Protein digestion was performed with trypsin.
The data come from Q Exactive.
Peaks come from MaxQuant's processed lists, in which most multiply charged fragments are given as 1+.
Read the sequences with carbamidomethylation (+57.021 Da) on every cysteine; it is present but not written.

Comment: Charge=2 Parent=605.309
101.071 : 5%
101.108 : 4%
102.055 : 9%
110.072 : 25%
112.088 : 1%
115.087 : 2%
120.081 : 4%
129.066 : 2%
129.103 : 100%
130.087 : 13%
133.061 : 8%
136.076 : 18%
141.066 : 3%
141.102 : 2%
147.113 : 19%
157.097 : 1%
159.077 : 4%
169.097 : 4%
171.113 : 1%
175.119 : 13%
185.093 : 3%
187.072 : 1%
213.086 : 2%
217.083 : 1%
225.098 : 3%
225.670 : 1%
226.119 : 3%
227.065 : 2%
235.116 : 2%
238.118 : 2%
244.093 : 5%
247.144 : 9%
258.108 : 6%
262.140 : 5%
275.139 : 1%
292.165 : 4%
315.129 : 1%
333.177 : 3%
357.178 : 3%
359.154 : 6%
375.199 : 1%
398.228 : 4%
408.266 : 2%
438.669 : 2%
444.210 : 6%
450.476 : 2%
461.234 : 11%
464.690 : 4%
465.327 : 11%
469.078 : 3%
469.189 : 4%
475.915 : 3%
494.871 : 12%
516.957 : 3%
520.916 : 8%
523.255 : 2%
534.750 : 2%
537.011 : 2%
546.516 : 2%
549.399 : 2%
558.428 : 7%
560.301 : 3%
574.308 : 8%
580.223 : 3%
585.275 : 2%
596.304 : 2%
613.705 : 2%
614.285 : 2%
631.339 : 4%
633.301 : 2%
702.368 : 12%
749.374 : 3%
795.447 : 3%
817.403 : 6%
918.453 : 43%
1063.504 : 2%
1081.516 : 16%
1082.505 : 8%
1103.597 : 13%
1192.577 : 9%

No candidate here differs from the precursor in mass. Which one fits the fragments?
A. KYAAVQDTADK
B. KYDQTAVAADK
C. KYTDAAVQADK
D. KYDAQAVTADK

Answer C: KYTDAAVQADK.

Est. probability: 99%
Peak assignments: 147.113: y(1), 262.140: y(2), 333.177: y(3), 461.234: y(4), 560.301: y(5), 631.339: y(6), 702.368: y(7), 817.403: y(8), 918.453: y(9), 1081.516: y(10), 292.165: b(2), 749.374: b(7), 375.199: b(7)²⁺, 1063.504: b(10), 129.103: y(1)-H2O, 130.087: y(1)-NH3, 444.210: y(4)-NH3, 275.139: b(2)-NH3, 523.255: b(10)-H2O²⁺, 101.108: a(1), 596.304: parent-H2O²⁺, 258.108: int DAA, 315.129: int QAD, 357.178: int DAAV, 359.154: int TDAA, 101.071: Imm-Q, 136.076: Imm-Y